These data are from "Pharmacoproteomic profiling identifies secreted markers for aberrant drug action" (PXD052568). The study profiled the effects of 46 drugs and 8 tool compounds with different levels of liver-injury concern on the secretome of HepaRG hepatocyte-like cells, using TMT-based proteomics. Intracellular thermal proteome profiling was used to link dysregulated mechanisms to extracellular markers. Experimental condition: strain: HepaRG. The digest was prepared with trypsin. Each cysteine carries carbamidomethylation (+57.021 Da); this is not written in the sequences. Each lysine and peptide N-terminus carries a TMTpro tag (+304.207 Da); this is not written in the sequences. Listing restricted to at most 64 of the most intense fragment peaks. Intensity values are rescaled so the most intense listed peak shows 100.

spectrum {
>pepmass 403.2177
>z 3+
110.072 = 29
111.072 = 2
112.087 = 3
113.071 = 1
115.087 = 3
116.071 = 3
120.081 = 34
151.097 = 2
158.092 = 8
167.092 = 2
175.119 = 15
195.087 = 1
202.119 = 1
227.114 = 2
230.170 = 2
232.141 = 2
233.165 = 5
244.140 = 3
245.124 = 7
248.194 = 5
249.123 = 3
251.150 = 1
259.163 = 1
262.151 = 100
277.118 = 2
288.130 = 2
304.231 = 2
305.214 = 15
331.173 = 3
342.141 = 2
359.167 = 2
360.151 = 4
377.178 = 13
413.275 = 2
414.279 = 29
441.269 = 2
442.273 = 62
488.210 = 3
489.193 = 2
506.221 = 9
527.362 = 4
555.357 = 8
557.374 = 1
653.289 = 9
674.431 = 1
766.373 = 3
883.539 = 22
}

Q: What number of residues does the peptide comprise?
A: Residue count: 7.

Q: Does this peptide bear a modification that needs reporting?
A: Yes, as follows: deamidation on N5.

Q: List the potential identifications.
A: HLFEN(+0.98)SR - almost certain, 99%

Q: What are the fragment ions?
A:
175.119,y1
262.151,y2
377.178,y3
506.221,y4
653.289,y5
766.373,y6
442.273,b1
555.357,b2
158.092,y1-NH3
244.140,y2-H2O
245.124,y2-NH3
359.167,y3-H2O
360.151,y3-NH3
488.210,y4-H2O
489.193,y4-NH3
414.279,a1
527.362,a2
674.431,a3
249.123,int(FE-CO)
277.118,int(FE)
110.072,imm H
112.087,imm R-NH3
120.081,imm F
305.214,whole tag

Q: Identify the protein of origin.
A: Outer mitochondrial transmembrane helix translocase (ATAD1, Q8NBU5), residues 115 to 121.

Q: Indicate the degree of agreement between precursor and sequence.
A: Error in ppm: -0.4 (calculated m/z 403.2179).

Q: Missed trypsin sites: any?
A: No.